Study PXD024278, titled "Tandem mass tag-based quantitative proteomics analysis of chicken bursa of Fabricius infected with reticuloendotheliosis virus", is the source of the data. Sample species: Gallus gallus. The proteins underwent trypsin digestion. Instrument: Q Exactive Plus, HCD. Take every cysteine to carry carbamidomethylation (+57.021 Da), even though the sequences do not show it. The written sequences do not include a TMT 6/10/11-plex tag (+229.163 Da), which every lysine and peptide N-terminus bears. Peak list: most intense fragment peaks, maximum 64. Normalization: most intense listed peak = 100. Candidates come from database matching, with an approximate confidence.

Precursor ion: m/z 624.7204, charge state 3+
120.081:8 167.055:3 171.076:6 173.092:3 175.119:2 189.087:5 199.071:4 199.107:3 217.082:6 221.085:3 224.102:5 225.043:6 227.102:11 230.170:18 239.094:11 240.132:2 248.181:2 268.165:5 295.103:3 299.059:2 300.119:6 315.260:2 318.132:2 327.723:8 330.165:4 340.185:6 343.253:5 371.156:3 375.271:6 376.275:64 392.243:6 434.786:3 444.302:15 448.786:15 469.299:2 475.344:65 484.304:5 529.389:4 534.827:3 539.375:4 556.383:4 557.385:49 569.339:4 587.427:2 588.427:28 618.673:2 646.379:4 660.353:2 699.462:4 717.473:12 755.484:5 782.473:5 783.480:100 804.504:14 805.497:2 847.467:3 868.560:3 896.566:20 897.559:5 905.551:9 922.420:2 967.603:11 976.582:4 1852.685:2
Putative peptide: ITIPEIATSELVK (prob. 0.99)
Mods: only the fixed ones; Formula: C80[13C]8H152N16[15N]2O25; Explained intensity: 76%; Bonds covered: 11 of 12; Residues whose order the peaks leave open: P4-E5
Annotation:
internal TS-H2O 171.08
internal AT 173.09
internal TS 189.09
internal SE-H2O 199.07
internal PE-CO 199.11
internal SE 217.08
internal PE 227.10
intact tag 230.17
a1 315.26
internal SEL 330.17
internal IPE 340.19
b1 343.25
y1 376.28
b2 444.30
y2 475.34
a3 529.39
b3-H2O 539.38
b3 557.39
y3 588.43
y4-H2O 699.46
y4 717.47
a5 755.48
b5 783.48
y5 804.50
b6 896.57
y6 905.55
b7 967.60
y7 976.58